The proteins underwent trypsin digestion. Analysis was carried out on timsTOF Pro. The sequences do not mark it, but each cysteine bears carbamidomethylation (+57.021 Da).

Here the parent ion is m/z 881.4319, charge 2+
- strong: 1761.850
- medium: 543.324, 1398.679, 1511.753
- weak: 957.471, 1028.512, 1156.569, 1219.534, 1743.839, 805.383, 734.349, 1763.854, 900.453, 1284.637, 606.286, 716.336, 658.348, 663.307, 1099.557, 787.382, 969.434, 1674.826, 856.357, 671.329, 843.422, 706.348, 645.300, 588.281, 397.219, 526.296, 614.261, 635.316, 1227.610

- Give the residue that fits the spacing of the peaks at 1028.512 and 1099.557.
  The residue mass of alanine (A) is 71.037, which matches the gap of 71.045.

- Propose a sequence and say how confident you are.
    SYLGGGAGAAGGGGADPGNKK	secure

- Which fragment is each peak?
  prec 1761.850
y5 543.324
y18 1398.679
y19 1511.753
y11 957.471
y12 1028.512
y14 1156.569
b16 1219.534
b10 805.383
b9 734.349
y10 900.453
y16 1284.637
b7 606.286
b9-H2O 716.336
y6 658.348
b8 663.307
y13 1099.557
b10-H2O 787.382
y20 1674.826
y17++ 671.329
y9 843.422
a9 706.348
b8-H2O 645.300
b7-H2O 588.281
internal PGNK 397.219
y5-NH3 526.296
a8 635.316
y15 1227.610

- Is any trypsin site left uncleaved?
  1 altogether: after K20.

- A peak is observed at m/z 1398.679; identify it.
  The annotation at m/z 1398.679 is y18, which stands for the last 18 residues (GGGAGAAGGGGADPGNKK), charge 1+.